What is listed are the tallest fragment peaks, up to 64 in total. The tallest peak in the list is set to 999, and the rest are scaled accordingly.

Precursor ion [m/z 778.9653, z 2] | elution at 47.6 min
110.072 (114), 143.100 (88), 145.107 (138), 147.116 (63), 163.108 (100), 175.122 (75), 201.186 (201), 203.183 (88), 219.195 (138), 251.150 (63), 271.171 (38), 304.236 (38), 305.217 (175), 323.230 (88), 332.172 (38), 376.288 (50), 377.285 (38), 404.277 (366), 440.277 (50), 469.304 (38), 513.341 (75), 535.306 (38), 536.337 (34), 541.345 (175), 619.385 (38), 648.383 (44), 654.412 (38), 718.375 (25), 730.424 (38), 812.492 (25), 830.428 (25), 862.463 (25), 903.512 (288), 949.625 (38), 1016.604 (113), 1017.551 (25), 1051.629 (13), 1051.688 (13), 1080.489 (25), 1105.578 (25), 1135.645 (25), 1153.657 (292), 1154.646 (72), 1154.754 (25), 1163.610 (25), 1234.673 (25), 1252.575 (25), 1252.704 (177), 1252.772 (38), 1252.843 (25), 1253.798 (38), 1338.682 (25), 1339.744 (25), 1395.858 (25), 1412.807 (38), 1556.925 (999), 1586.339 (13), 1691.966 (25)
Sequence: [+304.2054]-VHIGQVIMSIR
Probability: 0.90
Next best: n/a
Elemental formula: C62[13C]7H121N20[15N]O17S; Calculated mass: 1555.9175 Da; Error: -0.9 ppm; Matched intensity: 59%
Annotated peaks:
  1556.93 p
  404.28 b1
  1153.66 y10
  903.51 y8
  1252.70 b9-NH3
  305.22 intact tag
  541.35 b2
  110.07 imm(H)
  1016.60 y9
  175.12 y1
  513.34 a2
  376.29 a1
  654.41 b3
  1135.65 y10-H2O

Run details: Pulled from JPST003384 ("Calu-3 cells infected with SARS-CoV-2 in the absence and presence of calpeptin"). Organism(s): Homo sapiens. Experimental condition: strain: Calu-3; material: cells. Cleavage enzyme: trypsin. The spectra were recorded on TripleTOF 5600.